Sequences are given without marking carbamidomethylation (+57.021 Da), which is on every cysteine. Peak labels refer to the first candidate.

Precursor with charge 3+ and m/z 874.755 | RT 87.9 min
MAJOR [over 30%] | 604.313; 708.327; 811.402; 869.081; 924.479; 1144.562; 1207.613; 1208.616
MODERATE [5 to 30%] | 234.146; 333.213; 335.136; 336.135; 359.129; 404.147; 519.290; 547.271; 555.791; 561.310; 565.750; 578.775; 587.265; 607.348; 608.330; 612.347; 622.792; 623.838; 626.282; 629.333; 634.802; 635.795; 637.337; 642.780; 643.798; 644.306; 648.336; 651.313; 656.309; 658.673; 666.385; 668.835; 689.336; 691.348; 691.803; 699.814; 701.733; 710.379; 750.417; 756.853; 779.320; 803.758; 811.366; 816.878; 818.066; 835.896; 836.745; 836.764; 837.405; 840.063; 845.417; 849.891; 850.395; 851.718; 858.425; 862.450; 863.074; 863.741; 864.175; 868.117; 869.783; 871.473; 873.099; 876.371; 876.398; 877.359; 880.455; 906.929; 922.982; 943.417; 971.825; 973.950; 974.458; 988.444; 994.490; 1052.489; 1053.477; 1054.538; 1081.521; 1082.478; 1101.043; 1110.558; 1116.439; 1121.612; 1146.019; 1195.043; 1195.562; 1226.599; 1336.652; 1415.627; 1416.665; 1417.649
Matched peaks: nothing assigned
Best hit: no peptide assigned
Neutral mass: 2621.243 Da

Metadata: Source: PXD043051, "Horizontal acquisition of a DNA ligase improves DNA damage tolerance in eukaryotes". Sample: Adineta vaga. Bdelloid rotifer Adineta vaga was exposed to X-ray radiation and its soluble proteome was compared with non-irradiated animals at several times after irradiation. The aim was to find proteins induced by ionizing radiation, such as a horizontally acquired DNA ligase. Experimental condition: material: whole animal soluble protein extract. Cleaved with trypsin. Data acquired on timsTOF Pro.